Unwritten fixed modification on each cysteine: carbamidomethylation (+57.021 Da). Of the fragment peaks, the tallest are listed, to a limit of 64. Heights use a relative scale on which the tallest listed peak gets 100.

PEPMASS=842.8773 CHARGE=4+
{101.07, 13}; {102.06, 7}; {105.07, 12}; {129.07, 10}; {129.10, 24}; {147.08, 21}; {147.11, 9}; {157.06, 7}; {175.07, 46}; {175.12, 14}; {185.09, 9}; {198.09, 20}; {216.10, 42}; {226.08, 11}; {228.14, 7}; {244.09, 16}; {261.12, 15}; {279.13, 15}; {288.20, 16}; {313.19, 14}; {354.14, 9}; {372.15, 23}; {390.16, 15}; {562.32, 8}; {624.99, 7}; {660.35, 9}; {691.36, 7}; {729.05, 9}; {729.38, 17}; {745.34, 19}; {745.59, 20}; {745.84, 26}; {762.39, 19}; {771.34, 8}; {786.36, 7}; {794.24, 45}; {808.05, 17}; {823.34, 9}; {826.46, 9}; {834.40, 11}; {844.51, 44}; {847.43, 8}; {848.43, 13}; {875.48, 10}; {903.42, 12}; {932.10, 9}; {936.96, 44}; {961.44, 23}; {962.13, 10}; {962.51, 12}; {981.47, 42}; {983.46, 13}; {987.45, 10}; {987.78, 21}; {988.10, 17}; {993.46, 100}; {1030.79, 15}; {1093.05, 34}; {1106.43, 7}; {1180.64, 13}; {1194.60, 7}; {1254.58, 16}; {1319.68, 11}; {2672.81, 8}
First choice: SSSQPSSCCSDPSKPGGNVEGATQSLAEQMRK via the M+1 peak
Certainty: fairly confident
Explained intensity: 44%; Backbone bonds with an ion: 12 of 31; Source protein: Sequestosome-1 (SQSTM1, Q13501); Organism: Homo sapiens
Annotation:
m/z 993.46: y28^3+
m/z 175.07: b2
m/z 936.96: y18^2+
m/z 1093.05: y21^2+
m/z 129.10: y1-H2O
m/z 372.15: b4-H2O
m/z 147.08: a2
m/z 762.39: y6
m/z 729.38: y21^3+ M+1
m/z 244.09: b3-H2O
m/z 390.16: b4
m/z 313.19: PSK internal
m/z 101.07: imm. Q
m/z 962.51: y8
m/z 1319.68: y12
m/z 875.48: y7
m/z 147.11: y1
m/z 932.10: y26^3+
m/z 729.05: y21^3+
m/z 660.35: y12^2+
m/z 562.32: y4
m/z 691.36: y5
m/z 624.99: y18^3+
m/z 157.06: b2-H2O
m/z 102.06: imm. E

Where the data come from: The sample was taken from Homo sapiens. Experimental condition: material: cell line; strain: A2780. Digested with trypsin. The data were collected using HCD fragmentation.